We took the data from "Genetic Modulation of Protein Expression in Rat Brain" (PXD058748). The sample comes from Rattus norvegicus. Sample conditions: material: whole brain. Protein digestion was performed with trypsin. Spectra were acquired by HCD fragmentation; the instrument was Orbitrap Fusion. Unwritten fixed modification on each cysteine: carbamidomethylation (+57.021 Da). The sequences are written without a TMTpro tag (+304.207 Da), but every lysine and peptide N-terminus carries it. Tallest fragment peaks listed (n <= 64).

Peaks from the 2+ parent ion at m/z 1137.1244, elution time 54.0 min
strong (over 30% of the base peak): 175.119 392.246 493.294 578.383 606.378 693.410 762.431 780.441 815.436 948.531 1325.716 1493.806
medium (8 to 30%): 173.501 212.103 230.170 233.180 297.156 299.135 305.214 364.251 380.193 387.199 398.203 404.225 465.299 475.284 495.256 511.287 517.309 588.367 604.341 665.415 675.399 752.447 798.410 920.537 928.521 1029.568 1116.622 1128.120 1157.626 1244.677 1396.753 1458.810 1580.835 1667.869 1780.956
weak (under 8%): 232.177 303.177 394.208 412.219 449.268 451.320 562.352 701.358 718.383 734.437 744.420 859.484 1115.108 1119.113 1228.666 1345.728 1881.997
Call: STLSSPAPAQTLPNSITQR - 0.99
Calculated monoisotopic mass: 2272.2348 Da | Mass error: -0.2 ppm | Intensity explained: 90% | Order taken from the database: none
Peaks accounted for: 175.119 -> y1, 212.103 -> int. PN, 297.156 -> int. PAQ, 299.135 -> int. PNS, 303.177 -> y2, 305.214 -> whole tag, 364.251 -> a1, 387.199 -> y3-NH3, 392.246 -> b1, 398.203 -> int. PAQT, 404.225 -> y3, 412.219 -> int. LPNS, 465.299 -> a2, 475.284 -> b2-H2O, 493.294 -> b2, 511.287 -> int. PAQTL, 517.309 -> y4, 578.383 -> a3, 588.367 -> b3-H2O, 604.341 -> y5, 606.378 -> b3, 665.415 -> a4, 675.399 -> b4-H2O, 693.410 -> b4, 701.358 -> y6-NH3, 718.383 -> y6, 752.447 -> a5, 762.431 -> b5-H2O, 780.441 -> b5, 798.410 -> y7-NH3, 815.436 -> y7, 859.484 -> b6-H2O, 920.537 -> a7, 928.521 -> y8, 948.531 -> b7, 1029.568 -> y9, 1116.622 -> b9, 1128.120 -> precursor-H2O++, 1157.626 -> y10, 1228.666 -> y11, 1244.677 -> b10, 1325.716 -> y12, 1345.728 -> b11, 1396.753 -> y13, 1458.810 -> b12, 1493.806 -> y14, 1580.835 -> y15, 1667.869 -> y16, 1780.956 -> y17, 1881.997 -> y18